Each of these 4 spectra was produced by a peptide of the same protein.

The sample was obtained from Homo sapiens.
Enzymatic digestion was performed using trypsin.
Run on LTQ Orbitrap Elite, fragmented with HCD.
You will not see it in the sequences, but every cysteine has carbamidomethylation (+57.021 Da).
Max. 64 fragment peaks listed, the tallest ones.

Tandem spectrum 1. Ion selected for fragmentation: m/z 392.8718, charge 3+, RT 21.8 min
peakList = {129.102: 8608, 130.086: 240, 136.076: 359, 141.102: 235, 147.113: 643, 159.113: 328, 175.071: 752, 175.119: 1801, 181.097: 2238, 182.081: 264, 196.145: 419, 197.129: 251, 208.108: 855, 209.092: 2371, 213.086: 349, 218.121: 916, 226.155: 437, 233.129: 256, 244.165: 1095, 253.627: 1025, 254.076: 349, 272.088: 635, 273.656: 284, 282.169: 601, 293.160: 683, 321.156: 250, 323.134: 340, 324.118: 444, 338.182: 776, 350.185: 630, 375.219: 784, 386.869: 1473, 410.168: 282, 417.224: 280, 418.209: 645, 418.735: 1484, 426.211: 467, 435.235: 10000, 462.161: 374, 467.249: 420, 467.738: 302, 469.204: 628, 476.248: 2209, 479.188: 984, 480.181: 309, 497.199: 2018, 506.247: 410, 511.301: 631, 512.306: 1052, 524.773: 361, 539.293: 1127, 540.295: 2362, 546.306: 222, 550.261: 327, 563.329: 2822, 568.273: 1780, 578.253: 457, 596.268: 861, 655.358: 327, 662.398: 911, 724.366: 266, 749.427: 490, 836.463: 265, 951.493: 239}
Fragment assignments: 175.119: y1 +R | 338.182: y2 +Y | 435.235: y3 +P | 218.121: y3 2+ | 563.329: y4 +K | 282.169: y4 2+ | 662.398: y5 +V | 749.427: y6 +S | 375.219: y6 2+ | 836.463: y7 +S | 418.735: y7 2+ | 951.493: y8 +D | 476.248: y8 2+ | 524.773: y9 2+ +P | 350.185: y9 3+ | 321.156: y2-NH3 | 417.224: y3-H2O | 418.209: y3-NH3 | 546.306: y4-NH3 | 273.656: y4-NH3 2+ | 467.738: y8-NH3 2+ | 208.108: b2-H2O | 209.092: b2-NH3 | 323.134: b3-H2O | 324.118: b3-NH3 | 410.168: b4-H2O | 497.199: b5-H2O | 596.268: b6-H2O | 724.366: b7-H2O | 386.869: precursor-H2O 3+ | 175.071: SS internal | 213.086: PD internal | 226.155: KP internal | 136.076: immonium Y
Candidates:
1. QPDSSVKPYR (prob. 0.99)

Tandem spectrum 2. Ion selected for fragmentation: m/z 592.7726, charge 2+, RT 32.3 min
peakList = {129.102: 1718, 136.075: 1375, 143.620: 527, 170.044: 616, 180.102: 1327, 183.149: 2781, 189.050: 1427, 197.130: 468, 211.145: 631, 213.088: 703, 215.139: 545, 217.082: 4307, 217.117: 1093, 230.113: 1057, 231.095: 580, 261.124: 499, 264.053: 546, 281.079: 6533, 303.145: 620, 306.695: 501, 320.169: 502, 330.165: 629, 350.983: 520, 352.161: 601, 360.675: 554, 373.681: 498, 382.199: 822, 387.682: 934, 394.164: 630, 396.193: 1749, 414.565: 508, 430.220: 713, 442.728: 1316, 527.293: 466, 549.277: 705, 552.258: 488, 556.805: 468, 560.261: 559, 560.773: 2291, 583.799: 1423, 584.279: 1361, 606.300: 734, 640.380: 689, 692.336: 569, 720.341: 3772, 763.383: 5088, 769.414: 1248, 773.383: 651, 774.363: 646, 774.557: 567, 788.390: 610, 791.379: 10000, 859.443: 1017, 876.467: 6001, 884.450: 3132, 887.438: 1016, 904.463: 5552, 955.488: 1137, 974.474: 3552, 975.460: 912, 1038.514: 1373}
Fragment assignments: 281.079: y2 +M(ox)D | 394.164: y3 +L | 320.169: b2 +YR | 549.277: b5 +GTA | 606.300: b6 +G | 720.341: b7 +N | 360.675: b7 2+ | 791.379: b8 +A | 396.193: b8 2+ | 904.463: b9 +L | 217.082: y2-CH4SO | 330.165: y3-CH4SO | 303.145: b2-NH3 | 352.161: b7-NH3 2+ | 387.682: b8-NH3 2+ | 887.438: b9-NH3 | 763.383: a8 | 876.467: a9 | 560.773: precursor-CH4SO 2+ | 230.113: GTA internal | 136.075: immonium Y
Candidates:
1. YRGTAGNALM(ox)D (prob. 0.99)

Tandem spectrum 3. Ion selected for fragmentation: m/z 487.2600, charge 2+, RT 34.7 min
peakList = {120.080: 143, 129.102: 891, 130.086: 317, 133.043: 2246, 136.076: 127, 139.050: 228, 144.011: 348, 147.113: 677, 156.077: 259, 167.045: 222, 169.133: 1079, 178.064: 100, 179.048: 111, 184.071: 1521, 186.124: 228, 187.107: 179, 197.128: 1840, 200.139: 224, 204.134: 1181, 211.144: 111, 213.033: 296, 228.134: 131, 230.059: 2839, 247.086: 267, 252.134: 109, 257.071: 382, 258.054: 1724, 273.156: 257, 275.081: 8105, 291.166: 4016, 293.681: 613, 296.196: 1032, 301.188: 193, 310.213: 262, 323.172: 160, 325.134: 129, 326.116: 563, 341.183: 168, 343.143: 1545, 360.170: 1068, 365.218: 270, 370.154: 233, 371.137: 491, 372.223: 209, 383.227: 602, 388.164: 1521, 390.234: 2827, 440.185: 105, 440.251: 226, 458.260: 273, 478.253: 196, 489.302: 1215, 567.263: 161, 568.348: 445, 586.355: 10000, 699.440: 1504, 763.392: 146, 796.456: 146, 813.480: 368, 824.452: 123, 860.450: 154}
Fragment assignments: 147.113: y1 +K | 204.134: y2 +G | 291.166: y3 +S | 390.234: y4 +V | 489.302: y5 +V | 586.355: y6 +P | 293.681: y6 2+ | 699.440: y7 +I | 813.480: y8 +N | 275.081: b2 +CN | 388.164: b3 +I | 129.102: y1-H2O | 130.086: y1-NH3 | 186.124: y2-H2O | 187.107: y2-NH3 | 273.156: y3-H2O | 372.223: y4-H2O | 568.348: y6-H2O | 796.456: y8-NH3 | 257.071: b2-H2O | 258.054: b2-NH3 | 370.154: b3-H2O | 371.137: b3-NH3 | 567.263: b5-NH3 | 133.043: a1 | 247.086: a2 | 360.170: a3 | 478.253: precursor-H2O 2+ | 169.133: PV-CO internal | 197.128: PV internal | 200.139: NI-CO internal | 211.144: IP internal | 228.134: NI internal | 296.196: PVV internal | 310.213: IPV internal | 383.227: PVVS internal | 440.251: PVVSG internal
Candidates:
1. CNIPVVSGK (prob. 0.99)

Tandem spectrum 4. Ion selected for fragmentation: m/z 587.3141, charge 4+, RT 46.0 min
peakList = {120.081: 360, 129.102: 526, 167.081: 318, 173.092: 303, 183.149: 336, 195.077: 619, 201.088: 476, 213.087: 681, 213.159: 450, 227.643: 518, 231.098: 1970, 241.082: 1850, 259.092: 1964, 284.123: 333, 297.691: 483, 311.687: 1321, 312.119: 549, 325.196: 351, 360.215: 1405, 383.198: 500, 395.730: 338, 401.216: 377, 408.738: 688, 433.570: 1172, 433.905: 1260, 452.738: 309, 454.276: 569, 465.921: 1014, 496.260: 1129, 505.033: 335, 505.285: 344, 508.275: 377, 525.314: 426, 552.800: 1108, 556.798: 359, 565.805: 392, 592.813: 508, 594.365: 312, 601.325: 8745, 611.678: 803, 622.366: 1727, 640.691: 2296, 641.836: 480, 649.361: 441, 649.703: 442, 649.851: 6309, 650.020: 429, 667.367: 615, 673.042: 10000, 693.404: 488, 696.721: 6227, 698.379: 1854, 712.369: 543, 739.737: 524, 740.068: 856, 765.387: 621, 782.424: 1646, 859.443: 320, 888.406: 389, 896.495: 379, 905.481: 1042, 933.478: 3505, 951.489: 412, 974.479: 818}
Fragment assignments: 452.738: y9 2+ | 496.260: y10 2+ +S | 552.800: y11 2+ +I | 601.325: y12 2+ +P | 401.216: y12 3+ | 649.851: y13 2+ +P | 433.570: y13 3+ | 698.379: y14 2+ +P | 465.921: y14 3+ | 782.424: y16 2+ +PA | 611.678: y18 3+ +LR | 640.691: y19 3+ +S | 673.042: y20 3+ +P | 505.033: y20 4+ | 696.721: y21 3+ +A | 739.737: y22 3+ +E | 259.092: b2 +EE | 951.489: b9 | 325.196: y3-H2O | 974.479: y10-NH3 | 592.813: y12-NH3 2+ | 241.082: b2-H2O | 312.119: b3-H2O | 765.387: b7-H2O | 383.198: b7-H2O 2+ | 933.478: b9-H2O | 231.098: a2 | 173.092: EA-CO internal | 201.088: EA internal | 454.276: PSLR internal | 622.366: PSLRPA internal | 433.905: y13 3+ 13C | 505.285: y20 4+ 13C | 740.068: y22 3+ 13C
Candidates:
1. EEAPSLRPAPPPISGGGYRARPA (prob. 0.99)

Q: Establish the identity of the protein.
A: Fibrinogen beta chain (FGB, P02675).

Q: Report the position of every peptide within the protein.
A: EEAPSLRPAPPPISGGGYRARPA (54-76), CNIPVVSGK (231-239), QPDSSVKPYR (258-267), YRGTAGNALMD (375-385).

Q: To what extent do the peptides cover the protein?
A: 53 of its 491 residues (11%).